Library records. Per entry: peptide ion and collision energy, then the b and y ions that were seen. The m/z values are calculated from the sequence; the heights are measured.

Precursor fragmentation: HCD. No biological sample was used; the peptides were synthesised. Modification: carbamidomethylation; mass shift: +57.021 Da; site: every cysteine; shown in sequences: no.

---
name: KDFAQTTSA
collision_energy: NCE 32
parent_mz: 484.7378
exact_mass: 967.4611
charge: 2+
masses: [177.087, 244.129, 278.135, 295.650, 379.182, 391.198, 462.235, 590.293, 691.341, 792.389, 879.421]
heights: [100, 14, 8, 7, 13, 10, 23, 22, 13, 19, 5]
label: ["y2", "b2", "y3", "b5++", "y4", "b3", "b4", "b5", "b6", "b7", "b8"]

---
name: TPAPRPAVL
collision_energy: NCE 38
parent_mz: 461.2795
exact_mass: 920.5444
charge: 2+
masses: [132.102, 199.108, 231.170, 270.145, 326.711, 346.198, 399.260, 410.756, 523.299, 555.361, 652.414, 691.389, 723.451, 790.457, 820.504]
heights: [13, 20, 3, 6, 1, 1, 6, 3, 1, 4, 100, 7, 55, 2, 18]
label: ["y1", "b2", "y2", "b3", "y6++", "b7++", "y4", "y8++", "b5", "y5", "y6", "b7", "y7", "b8", "y8"]

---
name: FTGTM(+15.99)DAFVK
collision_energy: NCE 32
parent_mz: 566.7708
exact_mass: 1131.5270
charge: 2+
masses: [147.113, 246.181, 249.123, 306.145, 363.678, 393.250, 407.193, 414.202, 442.713, 464.287, 493.237, 554.228, 579.314, 669.255, 726.349, 740.292, 827.397, 884.418, 985.466]
heights: [33, 18, 45, 6, 5, 22, 1, 13, 4, 25, 17, 1, 22, 1, 25, 3, 25, 100, 26]
label: ["y1", "y2", "b2", "b3", "y6++", "y3", "b4", "y7++", "y8++", "y4", "y9++", "b5", "y5", "b6", "y6", "b7", "y7", "y8", "y9"]